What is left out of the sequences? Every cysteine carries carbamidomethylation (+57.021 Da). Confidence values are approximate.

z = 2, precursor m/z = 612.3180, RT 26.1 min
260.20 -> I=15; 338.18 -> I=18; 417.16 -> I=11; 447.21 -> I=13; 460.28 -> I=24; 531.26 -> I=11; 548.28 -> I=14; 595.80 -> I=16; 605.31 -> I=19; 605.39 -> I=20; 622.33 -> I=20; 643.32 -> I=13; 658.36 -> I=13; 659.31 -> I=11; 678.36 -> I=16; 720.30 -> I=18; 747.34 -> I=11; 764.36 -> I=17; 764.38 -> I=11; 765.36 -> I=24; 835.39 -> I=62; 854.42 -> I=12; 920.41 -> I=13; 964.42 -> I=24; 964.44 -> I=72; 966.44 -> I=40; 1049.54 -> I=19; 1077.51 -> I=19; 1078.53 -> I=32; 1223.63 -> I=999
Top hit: YRDLTDAEIK, 0.99
Molecular formula: C53H86N14O19; Calculated monoisotopic mass: 1222.6194 Da; Matched intensity: 77%; Neutral mass: 1222.621 Da; Order not shown by the fragments: Y1-L4, T5-D6
Ion assignments:
mz,ion
260.20,y2
460.28,y4
531.26,b4-17
548.28,b4
747.34,b6-17
764.36,b6
835.39,b7
964.44,b8
1077.51,b9
1223.63,precursor

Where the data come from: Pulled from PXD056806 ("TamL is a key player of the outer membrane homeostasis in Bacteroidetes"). Sample origin: Flavobacterium johnsoniae. The sample: medium: CYE medium. Peptides were produced with trypsin as the protease. Spectra were acquired on timsTOF Pro.